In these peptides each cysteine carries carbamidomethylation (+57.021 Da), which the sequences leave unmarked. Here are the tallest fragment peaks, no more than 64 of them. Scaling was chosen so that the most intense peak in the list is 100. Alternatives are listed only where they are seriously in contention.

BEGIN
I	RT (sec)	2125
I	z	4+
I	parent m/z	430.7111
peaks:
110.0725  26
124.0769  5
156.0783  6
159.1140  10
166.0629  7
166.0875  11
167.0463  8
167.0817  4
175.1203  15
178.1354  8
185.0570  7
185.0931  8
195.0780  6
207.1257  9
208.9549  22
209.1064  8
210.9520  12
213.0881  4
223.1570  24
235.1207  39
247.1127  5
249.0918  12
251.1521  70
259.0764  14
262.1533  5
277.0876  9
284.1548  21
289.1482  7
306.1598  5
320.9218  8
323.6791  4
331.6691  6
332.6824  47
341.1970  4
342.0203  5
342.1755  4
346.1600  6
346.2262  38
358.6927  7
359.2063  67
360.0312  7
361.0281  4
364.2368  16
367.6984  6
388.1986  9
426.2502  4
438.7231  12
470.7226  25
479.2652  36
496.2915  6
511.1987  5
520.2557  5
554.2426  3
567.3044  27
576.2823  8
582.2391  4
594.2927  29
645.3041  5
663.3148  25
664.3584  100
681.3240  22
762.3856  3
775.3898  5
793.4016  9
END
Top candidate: HLLDDSVM[Oxidation]EPHAPSR
How sure: secure
Modified residues: oxidation on M8
Formula: C72H114N22O25S
Calculated monoisotopic mass: 1718.8046 Da
Explained intensity: 81%
Cleavages seen: 12 of 14
Species: Homo sapiens
Stretches of unproven order: H1-L2, H11-A12
Labelled peaks:
175.12: y1+
262.15: y2+
359.21: y3+
567.30: y5+
284.15: y5++
664.36: y6+
332.68: y6++
793.40: y7+
470.72: y8++
520.26: y9++
251.15: b2+
364.24: b3+
479.27: b4+
594.29: b5+
681.32: b6+
341.20: y3-H2O+
323.68: y6-H2O++
775.39: y7-H2O+
388.20: y7-H2O++
438.72: y8-CH4SO++
346.23: b3-H2O+
576.28: b5-H2O+
663.31: b6-H2O+
762.39: b7-H2O+
223.16: a2+
167.08: PS-H2O internal
185.09: PS internal
207.13: PH-CO internal
209.11: HA internal
235.12: PH internal
247.11: VM[Oxidation] internal
249.09: M[Oxidation]E-CO internal
259.08: M[Oxidation]E-H2O internal
277.09: M[Oxidation]E internal
306.16: PHA internal
511.20: M[Oxidation]EPH internal
110.07: imm. H

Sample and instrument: The sample was prepared from Homo sapiens. Cleavage enzyme: trypsin. Method used for fragmentation: HCD.